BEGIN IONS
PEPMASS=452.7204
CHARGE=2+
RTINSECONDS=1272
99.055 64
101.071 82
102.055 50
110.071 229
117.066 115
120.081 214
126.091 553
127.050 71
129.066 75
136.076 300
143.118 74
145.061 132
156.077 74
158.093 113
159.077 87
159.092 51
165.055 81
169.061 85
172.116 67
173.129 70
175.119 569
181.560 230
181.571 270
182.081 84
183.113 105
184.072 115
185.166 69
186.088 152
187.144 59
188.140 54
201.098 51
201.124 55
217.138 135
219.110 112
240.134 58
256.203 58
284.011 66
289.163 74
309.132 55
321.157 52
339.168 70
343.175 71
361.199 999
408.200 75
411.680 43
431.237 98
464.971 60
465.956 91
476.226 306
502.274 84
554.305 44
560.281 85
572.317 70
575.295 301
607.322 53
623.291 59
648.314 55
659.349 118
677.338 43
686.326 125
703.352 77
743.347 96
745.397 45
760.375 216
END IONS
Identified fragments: y1 at 175.119 | y2 at 361.199 | y3 at 476.226 | y4 at 575.295 | y5 at 703.352 | y6 at 760.375 | b2 at 145.061 | y1-17 at 158.093 | y5-17 at 686.326 | y5-18^2 at 343.175 | y6-17 at 743.347 | b2-18 at 127.050 | b3-18 at 184.072 | a2 at 117.066 | GQ internal at 186.088 | imm(Q) at 101.071 | imm(W) at 159.092
Plausible peptides:
1. GSGQVDWR, probability 99%
Mods: none
Elemental formula: C38H57N13O13
Theoretical neutral mass: 903.4199 Da
Mass error: +7.0 ppm
Explained intensity: 43%
Bond coverage: 6 of 7
Protein match: Glutathione hydrolase proenzyme (ECM38, Q05902)
Organism: Saccharomyces cerevisiae
Measured neutral mass: 903.426 Da

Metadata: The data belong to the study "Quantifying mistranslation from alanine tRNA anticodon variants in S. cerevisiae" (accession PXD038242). The sample was prepared from Saccharomyces cerevisiae. Experimental condition: material: cells; medium: medium lacking leucine and uracil. Protease: trypsin. Data were collected with HCD fragmentation on Orbitrap Eclipse.